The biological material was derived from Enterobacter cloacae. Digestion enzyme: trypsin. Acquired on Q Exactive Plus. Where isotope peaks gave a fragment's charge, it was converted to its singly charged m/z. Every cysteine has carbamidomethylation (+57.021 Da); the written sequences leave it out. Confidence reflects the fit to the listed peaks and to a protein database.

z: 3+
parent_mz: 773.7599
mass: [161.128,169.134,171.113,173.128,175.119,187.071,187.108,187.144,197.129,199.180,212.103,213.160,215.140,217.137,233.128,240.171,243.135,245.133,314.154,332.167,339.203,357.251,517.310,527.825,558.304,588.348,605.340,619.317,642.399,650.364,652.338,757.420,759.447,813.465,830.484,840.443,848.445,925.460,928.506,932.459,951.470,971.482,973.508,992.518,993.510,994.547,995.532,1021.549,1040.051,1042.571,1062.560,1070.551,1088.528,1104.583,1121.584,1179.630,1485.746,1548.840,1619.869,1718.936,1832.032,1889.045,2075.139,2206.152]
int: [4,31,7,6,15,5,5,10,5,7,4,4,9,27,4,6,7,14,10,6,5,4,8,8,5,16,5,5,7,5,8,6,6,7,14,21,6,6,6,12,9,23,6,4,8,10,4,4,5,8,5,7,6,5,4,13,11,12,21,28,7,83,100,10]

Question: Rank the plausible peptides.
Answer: LMSVGLVAQQLHWVDREPLK
Confidence in the match: firm, 99%

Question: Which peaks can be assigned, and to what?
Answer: 171.11 [internal GL] | 187.11 [internal SV] | 213.16 [internal LV] | 217.14 [a2] | 245.13 [b2] | 314.15 [b3-H2O] | 332.17 [b3] | 357.25 [y3] | 642.40 [y5] | 757.42 [y6] | 973.51 [b17-NH3 2+] | 994.55 [y17 2+] | 1021.55 [b18-H2O 2+] | 1042.57 [y8] | 1179.63 [y9] | 1548.84 [y12] | 1619.87 [y13] | 1718.94 [y14] | 1832.03 [y15] | 1889.05 [y16] | 2075.14 [y18] | 2206.15 [y19]

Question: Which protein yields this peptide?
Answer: tRNA-specific 2-thiouridylase MnmA (mnmA, A0A7H8UHZ1), residues 283 to 302.